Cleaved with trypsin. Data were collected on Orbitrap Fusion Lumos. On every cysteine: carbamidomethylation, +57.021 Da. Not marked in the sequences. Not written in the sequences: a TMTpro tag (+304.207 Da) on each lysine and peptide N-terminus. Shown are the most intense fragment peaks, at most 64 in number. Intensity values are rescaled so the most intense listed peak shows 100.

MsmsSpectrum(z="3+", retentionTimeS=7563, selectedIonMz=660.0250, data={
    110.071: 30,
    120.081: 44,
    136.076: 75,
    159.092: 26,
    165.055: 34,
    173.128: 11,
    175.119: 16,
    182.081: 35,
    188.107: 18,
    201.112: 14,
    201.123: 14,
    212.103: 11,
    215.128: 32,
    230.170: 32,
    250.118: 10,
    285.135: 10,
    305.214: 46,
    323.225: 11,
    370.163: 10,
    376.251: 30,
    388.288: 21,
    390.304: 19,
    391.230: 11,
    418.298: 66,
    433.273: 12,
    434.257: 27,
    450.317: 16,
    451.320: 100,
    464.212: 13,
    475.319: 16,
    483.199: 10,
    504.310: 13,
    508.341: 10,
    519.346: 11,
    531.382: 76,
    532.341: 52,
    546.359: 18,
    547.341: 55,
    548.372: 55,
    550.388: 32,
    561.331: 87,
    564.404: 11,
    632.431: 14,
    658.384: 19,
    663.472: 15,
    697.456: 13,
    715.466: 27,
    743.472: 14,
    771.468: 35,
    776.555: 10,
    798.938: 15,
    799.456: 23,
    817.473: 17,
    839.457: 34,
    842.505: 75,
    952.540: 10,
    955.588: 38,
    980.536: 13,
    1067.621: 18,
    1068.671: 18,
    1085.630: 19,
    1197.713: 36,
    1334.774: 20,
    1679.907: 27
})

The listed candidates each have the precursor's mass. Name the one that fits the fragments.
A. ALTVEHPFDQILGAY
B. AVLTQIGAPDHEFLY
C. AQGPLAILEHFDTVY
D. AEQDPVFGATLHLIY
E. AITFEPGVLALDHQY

The answer is AQGPLAILEHFDTVY, option C. Looking at matched b and y ions, we get 2 for A, 3 for B, 12 for C, 3 for D and 2 for E.

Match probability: 0.99
Peaks accounted for:
- y1+, 182.081
- b1+, 376.251
- b2+, 504.310
- b3+, 561.331
- b4+, 658.384
- b5+, 771.468
- b6+, 842.505
- b7+, 955.588
- b8+, 1068.671
- b9+, 1197.713
- b10+, 1334.774
- b12++, 798.938
- b13-H2O+, 1679.907
- a5+, 743.472
- imm(H), 110.071
- imm(F), 120.081
- imm(Y), 136.076
- tag ion, 305.214